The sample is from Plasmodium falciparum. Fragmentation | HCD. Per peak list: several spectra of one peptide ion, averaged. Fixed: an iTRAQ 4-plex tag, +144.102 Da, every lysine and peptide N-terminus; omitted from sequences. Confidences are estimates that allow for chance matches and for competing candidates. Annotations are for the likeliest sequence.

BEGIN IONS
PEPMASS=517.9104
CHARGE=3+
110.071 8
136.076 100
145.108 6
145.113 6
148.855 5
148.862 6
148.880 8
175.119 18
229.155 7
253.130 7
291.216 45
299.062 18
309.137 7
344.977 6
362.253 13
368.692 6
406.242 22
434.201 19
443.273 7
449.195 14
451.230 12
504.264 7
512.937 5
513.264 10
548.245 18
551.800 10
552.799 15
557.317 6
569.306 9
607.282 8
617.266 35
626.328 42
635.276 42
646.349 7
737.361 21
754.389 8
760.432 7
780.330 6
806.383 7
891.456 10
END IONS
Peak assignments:
- 291.216: y(1)
- 406.242: y(2)
- 569.306: y(3)
- 626.328: y(4)
- 754.389: y(5)
- 434.201: b(3)
- 548.245: b(4)
- 635.276: b(5)
- 737.361: y(5)-NH3
- 368.692: y(5)-H2O^2
- 780.330: b(6)-H2O
- 607.282: a(5)
- 136.076: imm(Y)
- 145.108: intact tag
Call: SSDNSYQGYDK
Match probability: 0.99
Close rivals: none
Theoretical neutral mass: 1550.7093 Da
Matched intensity: 58%
Bond coverage: 8 of 10
Order not fixed by the main ion series: S1-D3